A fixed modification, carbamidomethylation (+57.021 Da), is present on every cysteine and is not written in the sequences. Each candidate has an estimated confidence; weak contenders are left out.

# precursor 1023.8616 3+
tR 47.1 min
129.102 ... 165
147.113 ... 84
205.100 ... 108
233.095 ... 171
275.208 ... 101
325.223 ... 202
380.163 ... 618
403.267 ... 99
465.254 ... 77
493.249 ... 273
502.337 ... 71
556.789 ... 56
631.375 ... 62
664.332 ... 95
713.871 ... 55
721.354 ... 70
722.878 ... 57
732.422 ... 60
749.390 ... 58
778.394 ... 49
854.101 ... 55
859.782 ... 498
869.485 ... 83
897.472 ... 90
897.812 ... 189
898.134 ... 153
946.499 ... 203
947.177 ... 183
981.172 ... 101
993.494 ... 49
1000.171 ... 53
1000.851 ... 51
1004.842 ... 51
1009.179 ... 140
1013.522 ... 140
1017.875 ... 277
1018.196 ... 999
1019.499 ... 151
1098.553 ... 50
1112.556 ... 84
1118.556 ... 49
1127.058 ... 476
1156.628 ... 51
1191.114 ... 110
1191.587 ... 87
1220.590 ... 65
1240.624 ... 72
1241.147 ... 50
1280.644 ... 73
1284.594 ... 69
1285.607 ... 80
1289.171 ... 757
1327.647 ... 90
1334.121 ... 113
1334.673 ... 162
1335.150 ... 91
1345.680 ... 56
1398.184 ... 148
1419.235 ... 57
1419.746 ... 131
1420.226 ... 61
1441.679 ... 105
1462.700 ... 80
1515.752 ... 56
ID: TMFLPVKPLESNSALNSQNEHTEVQKK (prob. 99%)
Calculated monoisotopic mass: 3068.5601 Da
Matched intensity: 68%
Bond coverage: 18 of 26
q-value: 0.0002
Protein: Pre-mRNA-splicing factor cwf28 (cwf28, O43031)
Taxon: Schizosaccharomyces pombe
Peak labels:
129.102 ... 165 <y1-H2O>
147.113 ... 84 <y1>
205.100 ... 108 <a2>
233.095 ... 171 <b2>
275.208 ... 101 <y2>
325.223 ... 202 <PVK internal>
380.163 ... 618 <b3>
403.267 ... 99 <y3>
465.254 ... 77 <a4>
493.249 ... 273 <b4>
502.337 ... 71 <y4>
556.789 ... 56 <y9++>
631.375 ... 62 <y5>
664.332 ... 95 <y11++>
713.871 ... 55 <b13-H2O++>
721.354 ... 70 <y12++>
722.878 ... 57 <b13++>
732.422 ... 60 <y6>
749.390 ... 58 <b14-H2O++>
778.394 ... 49 <?>
854.101 ... 55 <?>
859.782 ... 498 <?>
869.485 ... 83 <y7>
897.472 ... 90 <y24+++>
897.812 ... 189 <y24+++ isotope>
898.134 ... 153 <?>
946.499 ... 203 <y25+++>
947.177 ... 183 <?>
981.172 ... 101 <?>
993.494 ... 49 <?>
1000.171 ... 53 <?>
1000.851 ... 51 <?>
1004.842 ... 51 <?>
1009.179 ... 140 <?>
1013.522 ... 140 <?>
1017.875 ... 277 <?>
1018.196 ... 999 <p-NH3+++>
1019.499 ... 151 <?>
1098.553 ... 50 <?>
1112.556 ... 84 <y9>
1118.556 ... 49 <y20-NH3++>
1127.058 ... 476 <y20++>
1156.628 ... 51 <b10>
1191.114 ... 110 <y21++>
1191.587 ... 87 <?>
1220.590 ... 65 <?>
1240.624 ... 72 <y10>
1241.147 ... 50 <?>
1280.644 ... 73 <y23-NH3++>
1284.594 ... 69 <?>
1285.607 ... 80 <?>
1289.171 ... 757 <y23++>
1327.647 ... 90 <y11>
1334.121 ... 113 <?>
1334.673 ... 162 <?>
1335.150 ... 91 <?>
1345.680 ... 56 <?>
1398.184 ... 148 <b25++>
1419.235 ... 57 <y25++>
1419.746 ... 131 <y25++ isotope>
1420.226 ... 61 <?>
1441.679 ... 105 <y12>
1462.700 ... 80 <?>
1515.752 ... 56 <?>

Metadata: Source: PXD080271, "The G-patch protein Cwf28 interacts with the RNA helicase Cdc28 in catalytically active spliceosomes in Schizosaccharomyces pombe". Biological source: Schizosaccharomyces pombe. Conditions of this sample: strain: h- cwf28-TAP::KanMX4; genotype: Cwf28 C-terminally TAP-tagged; material: tandem affinity purification eluate from cells; treatment: bait: Cwf28-TAP; medium: YE + 5S, 32 °C; extract: tandem affinity purification, tryptic digest. Cleavage enzyme: trypsin. Acquisition: HCD on LTQ Orbitrap Elite.